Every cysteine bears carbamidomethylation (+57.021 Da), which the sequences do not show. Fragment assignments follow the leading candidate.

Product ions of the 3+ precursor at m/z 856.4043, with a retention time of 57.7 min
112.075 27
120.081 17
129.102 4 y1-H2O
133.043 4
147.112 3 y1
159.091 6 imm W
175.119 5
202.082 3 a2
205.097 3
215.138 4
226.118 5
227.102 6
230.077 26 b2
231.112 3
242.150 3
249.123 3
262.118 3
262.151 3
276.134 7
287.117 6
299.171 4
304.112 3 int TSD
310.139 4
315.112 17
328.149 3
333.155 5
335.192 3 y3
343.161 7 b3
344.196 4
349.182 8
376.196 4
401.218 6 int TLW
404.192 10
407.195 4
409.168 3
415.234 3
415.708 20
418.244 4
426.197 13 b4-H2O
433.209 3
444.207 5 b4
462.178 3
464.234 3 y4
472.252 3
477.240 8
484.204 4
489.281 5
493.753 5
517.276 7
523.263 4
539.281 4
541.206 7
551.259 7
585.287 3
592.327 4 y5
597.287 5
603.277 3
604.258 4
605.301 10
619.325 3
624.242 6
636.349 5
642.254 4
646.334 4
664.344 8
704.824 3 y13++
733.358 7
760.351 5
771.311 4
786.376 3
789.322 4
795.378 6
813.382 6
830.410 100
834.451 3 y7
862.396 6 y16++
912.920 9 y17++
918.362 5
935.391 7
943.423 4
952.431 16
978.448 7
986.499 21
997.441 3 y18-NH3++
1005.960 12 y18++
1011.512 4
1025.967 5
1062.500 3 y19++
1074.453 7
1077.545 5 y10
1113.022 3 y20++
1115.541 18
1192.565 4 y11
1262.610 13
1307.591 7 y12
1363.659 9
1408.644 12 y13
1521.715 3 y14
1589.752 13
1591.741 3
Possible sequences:
1) DNLTLWTSDITDDAGDEIKETSK	0.99
Modified residues: none
Elemental formula: C108H171N27O45
Monoisotopic mass: 2566.1922 Da
Precursor mass error: -0.5 ppm
Explained intensity: 21%
Backbone bonds with an ion: 16 of 22
Protein's organism: Glycine max
Order taken from the database: D1-N2, S8-D9, A14-D16, E17-I18, T21-S22

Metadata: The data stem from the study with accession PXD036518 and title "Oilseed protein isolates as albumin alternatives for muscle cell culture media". Conditions of this sample: organism: Glycine max; material: soybean protein isolate; extract: alkaline extraction, acid precipitation, soluble at pH 7.2, ultrafiltration 3 kDa. The proteins had been digested by trypsin. Acquired on Orbitrap Exploris 480 with HCD.